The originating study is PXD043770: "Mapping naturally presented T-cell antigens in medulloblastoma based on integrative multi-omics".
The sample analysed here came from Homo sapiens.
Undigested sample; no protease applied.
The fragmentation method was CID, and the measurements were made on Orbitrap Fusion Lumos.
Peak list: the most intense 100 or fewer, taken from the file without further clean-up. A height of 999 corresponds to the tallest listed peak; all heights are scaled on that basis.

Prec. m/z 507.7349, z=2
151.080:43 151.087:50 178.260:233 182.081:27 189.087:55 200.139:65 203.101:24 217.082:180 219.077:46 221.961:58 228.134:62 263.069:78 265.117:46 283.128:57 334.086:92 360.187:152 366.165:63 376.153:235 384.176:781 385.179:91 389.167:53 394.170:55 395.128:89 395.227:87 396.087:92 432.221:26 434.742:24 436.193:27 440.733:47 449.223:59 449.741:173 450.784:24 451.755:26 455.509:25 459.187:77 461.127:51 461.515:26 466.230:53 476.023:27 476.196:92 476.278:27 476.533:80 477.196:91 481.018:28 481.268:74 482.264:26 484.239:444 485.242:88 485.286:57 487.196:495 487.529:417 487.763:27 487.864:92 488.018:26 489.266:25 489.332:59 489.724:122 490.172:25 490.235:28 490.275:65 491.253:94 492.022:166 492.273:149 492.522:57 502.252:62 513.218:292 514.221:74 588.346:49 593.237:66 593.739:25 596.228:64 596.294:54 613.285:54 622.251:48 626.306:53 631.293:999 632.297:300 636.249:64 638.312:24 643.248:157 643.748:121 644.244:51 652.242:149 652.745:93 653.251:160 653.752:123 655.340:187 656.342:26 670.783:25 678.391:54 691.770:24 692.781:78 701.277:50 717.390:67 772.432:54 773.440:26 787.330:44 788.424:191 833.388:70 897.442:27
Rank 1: SETALETTY (99%)
PTMs: none | Formula: C43H67N9O19 | Theoretical neutral mass: 1013.4553 Da | Precursor mass error: -0.1 ppm | Organism: Homo sapiens | Measured neutral mass: 1013.455 Da
Matched peaks:
| m/z | ion |
|---|---|
| 182.081 | y1 |
| 189.087 | a2 |
| 217.082 | b2 |
| 265.117 | y2-18 |
| 283.128 | y2 |
| 366.165 | y3-18 |
| 384.176 | y3 |
| 385.179 | y3 isotope |
| 389.167 | b4 |
| 484.239 | b5-18 |
| 485.242 | b5-18 isotope |
| 502.252 | b5 |
| 513.218 | y4 |
| 514.221 | y4 isotope |
| 613.285 | b6-18 |
| 626.306 | y5 |
| 631.293 | b6 |
| 632.297 | b6 isotope |
| 833.388 | b8 |
Probable second peptide in the scan: NLAENISRV/2 at m/z 508.28, with b2 228.134, y5 588.346, b6 655.340, y6 717.390, y7 788.424